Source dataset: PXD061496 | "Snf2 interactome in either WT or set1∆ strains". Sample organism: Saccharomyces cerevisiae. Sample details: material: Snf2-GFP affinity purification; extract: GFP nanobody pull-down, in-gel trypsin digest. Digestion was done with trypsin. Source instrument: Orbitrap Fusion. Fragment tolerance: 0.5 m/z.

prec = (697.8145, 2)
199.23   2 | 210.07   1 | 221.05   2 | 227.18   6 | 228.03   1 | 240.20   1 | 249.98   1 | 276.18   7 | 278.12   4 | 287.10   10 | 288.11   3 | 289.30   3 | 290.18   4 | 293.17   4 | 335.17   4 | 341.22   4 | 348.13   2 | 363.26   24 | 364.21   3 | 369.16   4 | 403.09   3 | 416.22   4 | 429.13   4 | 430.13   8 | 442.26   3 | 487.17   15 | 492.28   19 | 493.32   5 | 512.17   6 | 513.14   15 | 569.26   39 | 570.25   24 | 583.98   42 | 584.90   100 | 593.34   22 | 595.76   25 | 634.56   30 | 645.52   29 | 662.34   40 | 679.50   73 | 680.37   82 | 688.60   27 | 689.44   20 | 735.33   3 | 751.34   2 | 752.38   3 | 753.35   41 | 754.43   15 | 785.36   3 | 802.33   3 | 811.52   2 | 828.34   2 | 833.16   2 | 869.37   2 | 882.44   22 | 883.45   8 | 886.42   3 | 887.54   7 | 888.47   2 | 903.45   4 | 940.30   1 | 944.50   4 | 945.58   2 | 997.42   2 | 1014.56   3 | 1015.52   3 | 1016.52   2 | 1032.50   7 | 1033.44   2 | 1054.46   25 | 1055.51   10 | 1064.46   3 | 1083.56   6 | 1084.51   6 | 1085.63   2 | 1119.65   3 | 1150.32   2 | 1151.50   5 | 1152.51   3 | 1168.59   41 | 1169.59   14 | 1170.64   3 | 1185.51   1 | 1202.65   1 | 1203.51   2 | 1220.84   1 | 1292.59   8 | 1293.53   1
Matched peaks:
584.90: y9²⁺
753.35: y6
1168.59: y9
688.60: precursor-H2O²⁺
1054.46: y8
363.26: y3
882.44: y7
593.34: y5
492.28: y4
513.14: b4
754.43: y6 iso1
1169.59: y9 iso1
1055.51: y8 iso1
883.45: y7 iso1
276.18: y2
1032.50: b8
227.18: b2
493.32: y4 iso1
1151.50: y9-NH3
903.45: b7
341.22: b3
802.33: b6
735.33: y6-H2O
1119.65: b9
785.36: b6-NH3
1015.52: b8-NH3
886.42: b7-NH3
1014.56: b8-H2O
1152.51: y9-NH3 iso1
364.21: y3 iso1
1033.44: b8 iso1
1016.52: b8-NH3 iso1
199.23: a2
1203.51: b10-NH3
Possible sequences:
* LLND[Carbamidomethyl]EC[Carbamidomethyl]TESTR, 0.90
Modifications: carbamidomethylation on D4 and carbamidomethylation on C6
Monoisotopic mass: 1393.6144 Da
Precursor mass error: +0.1 ppm
Matched intensity: 45%
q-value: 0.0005
Source protein: Transcription regulatory protein SNF2 (SNF2, P22082)
Location: 516-526
Protein's organism: Saccharomyces cerevisiae
Observed mass: 1393.614 Da
Order not fixed by the main ion series: T10-R11